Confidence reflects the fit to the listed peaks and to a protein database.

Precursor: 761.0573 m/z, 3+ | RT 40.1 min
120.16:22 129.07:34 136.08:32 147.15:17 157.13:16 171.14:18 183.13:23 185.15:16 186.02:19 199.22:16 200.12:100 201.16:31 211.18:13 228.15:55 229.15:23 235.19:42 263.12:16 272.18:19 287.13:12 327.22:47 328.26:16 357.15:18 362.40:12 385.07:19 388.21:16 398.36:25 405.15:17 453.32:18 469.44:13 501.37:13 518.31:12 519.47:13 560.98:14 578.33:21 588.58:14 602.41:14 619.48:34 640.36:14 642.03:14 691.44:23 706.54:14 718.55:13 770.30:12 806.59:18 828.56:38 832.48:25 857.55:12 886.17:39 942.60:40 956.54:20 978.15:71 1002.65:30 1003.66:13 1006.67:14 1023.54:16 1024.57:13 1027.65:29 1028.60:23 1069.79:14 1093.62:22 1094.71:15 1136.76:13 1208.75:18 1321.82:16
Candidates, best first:
1. NLVAIGDNYLDSTVDISESKK | near certain
PTMs: none
Theoretical neutral mass: 2280.1485 Da
Mass error: +0.7 ppm
Intensity explained: 48%
Bond coverage: 15 of 20
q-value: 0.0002
Protein match: Bifunctional aspartokinase/homoserine dehydrogenase (thrA, P57290)
Position in protein: 153-173
Order not shown by the fragments: N1-L2, D7-Y9, S17-E18, S19-K20
Ion assignments:
129.07 y_1-H2O+
136.08 immonium Y
147.15 y_1+
200.12 a_2+
211.18 b_2-NH3+
228.15 b_2+
327.22 b_3+
362.40 y_3+
398.36 b_4+
453.32 y_8++
578.33 y_5+
691.44 y_6+
806.59 y_7+
857.55 y_15++
886.17 y_16++
942.60 y_17++
978.15 y_18++
1006.67 y_9+
1027.65 y_19++
1093.62 y_10+
1094.71 y_10+ isotope
1208.75 y_11+
1321.82 y_12+

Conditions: The specimen is from Buchnera aphidicola str. APS (Acyrthosiphon pisum). Sample conditions: strain: APS (symbiont of Acyrthosiphon pisum); material: Buchnera cells isolated from pea aphids; host: Acyrthosiphon pisum line LSR1, 4th instar. Digest: trypsin. Instrument | Orbitrap Fusion. Fragment m/z values are accurate only to about 0.5.